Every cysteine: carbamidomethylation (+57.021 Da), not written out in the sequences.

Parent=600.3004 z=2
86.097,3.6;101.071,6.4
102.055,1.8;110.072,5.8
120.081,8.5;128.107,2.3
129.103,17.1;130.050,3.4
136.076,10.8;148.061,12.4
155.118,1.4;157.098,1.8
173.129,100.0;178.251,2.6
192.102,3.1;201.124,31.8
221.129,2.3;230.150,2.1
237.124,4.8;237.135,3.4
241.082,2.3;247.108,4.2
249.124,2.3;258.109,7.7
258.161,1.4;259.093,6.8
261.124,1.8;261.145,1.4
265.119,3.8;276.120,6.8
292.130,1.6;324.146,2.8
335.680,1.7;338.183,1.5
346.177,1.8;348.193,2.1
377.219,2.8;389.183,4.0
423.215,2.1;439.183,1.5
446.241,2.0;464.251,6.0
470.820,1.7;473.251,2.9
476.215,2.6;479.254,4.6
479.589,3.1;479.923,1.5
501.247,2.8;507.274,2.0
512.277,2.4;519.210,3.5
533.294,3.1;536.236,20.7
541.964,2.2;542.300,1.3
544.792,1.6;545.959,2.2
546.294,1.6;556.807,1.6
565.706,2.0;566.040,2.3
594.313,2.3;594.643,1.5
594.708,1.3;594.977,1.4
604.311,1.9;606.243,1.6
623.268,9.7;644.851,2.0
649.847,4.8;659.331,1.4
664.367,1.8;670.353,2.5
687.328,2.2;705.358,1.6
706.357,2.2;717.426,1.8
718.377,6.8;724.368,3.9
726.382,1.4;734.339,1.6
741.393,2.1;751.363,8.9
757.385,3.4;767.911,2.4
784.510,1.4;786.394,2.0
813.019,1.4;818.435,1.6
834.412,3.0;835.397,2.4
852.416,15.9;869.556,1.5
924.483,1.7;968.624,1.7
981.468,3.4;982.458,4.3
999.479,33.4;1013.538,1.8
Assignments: 148.061 (y1 +E); 276.120 (y2 +Q); 439.183 (y3 +Y); 536.236 (y4 +P); 623.268 (y5 +S); 751.363 (y6 +K); 852.416 (y7 +T); 999.479 (y8 +F); 201.124 (b2 +TV); 348.193 (b3 +F); 664.367 (b6 +TKS); 924.483 (b8 +PY); 130.050 (y1-H2O); 258.109 (y2-H2O); 259.093 (y2-NH3); 519.210 (y4-NH3); 606.243 (y5-NH3); 734.339 (y6-NH3); 981.468 (y8-H2O); 982.458 (y8-NH3); 173.129 (a2); 221.129 (int FT-CO); 230.150 (int TK); 249.124 (int FT); 261.124 (int PY); 292.130 (int YQ); 377.219 (int FTK); 389.183 (int PYQ); 464.251 (int FTKS); 476.215 (int SPYQ); 101.071 (imm(Q)); 102.055 (imm(E)); 120.081 (imm(F)); 136.076 (imm(Y))
Putative peptide: TVFTKSPYQE, 99%
Modifications: none; Molecular formula: C55H82N12O18; Precursor error: -0.6 ppm; Share of listed intensity explained: 66%; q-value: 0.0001; Protein match: Small ribosomal subunit protein uS5 (RPS2, P15880); Location: 259-268; Protein's organism: Homo sapiens; Neutral mass: 1198.586 Da; Residues whose order the peaks leave open: T1-V2

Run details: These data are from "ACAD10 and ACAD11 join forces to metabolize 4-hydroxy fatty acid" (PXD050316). Source species: Homo sapiens. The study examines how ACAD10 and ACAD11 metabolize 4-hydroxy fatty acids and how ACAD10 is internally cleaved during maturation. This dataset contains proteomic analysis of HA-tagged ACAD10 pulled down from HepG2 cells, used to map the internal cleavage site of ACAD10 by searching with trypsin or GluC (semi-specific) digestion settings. The sample was digested using Glu-C. Acquisition: HCD on Orbitrap Fusion Lumos.